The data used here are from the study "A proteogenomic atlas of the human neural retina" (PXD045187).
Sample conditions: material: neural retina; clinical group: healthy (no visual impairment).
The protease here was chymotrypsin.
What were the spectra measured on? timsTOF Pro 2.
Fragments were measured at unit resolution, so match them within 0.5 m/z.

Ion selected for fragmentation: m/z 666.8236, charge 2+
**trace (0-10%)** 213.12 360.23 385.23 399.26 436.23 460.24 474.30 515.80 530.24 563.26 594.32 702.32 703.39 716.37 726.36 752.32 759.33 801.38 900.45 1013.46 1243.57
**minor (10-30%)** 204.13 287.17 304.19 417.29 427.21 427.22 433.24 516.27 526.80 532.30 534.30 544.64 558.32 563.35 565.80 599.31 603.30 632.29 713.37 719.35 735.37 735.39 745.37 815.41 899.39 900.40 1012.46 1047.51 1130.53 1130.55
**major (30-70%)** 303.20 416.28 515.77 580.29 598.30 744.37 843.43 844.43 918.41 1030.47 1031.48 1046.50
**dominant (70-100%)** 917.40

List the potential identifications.
ASQPDVDGFLVGGA
How sure: 99%

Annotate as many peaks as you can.
y3 = 204.13 | y4 = 303.20 | y5 = 416.28 | y6 = 563.35 | y8 = 735.37 | y11 = 1046.50 | b3 = 287.17 | b6 = 598.30 | b7 = 713.37 | b9 = 917.40 | b10 = 1030.47 | b13 = 1243.57 | b6-H2O = 580.29 | b8-H2O = 752.32 | b9-H2O = 899.39 | b10-H2O = 1012.46 | y5 M+1 = 417.29 | b6 M+1 = 599.31 | b9 M+1 = 918.41 | b10 M+1 = 1031.48 | y11 M+1 = 1047.51

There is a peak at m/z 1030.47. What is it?
For m/z 1030.47, the assignment is b10: the first 10 residues (ASQPDVDGFL), charge 1+.

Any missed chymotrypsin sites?
Count: 2. Location: after F9 and L10.

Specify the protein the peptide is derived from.
Triosephosphate isomerase (TPI1, P60174), residues 222 to 235.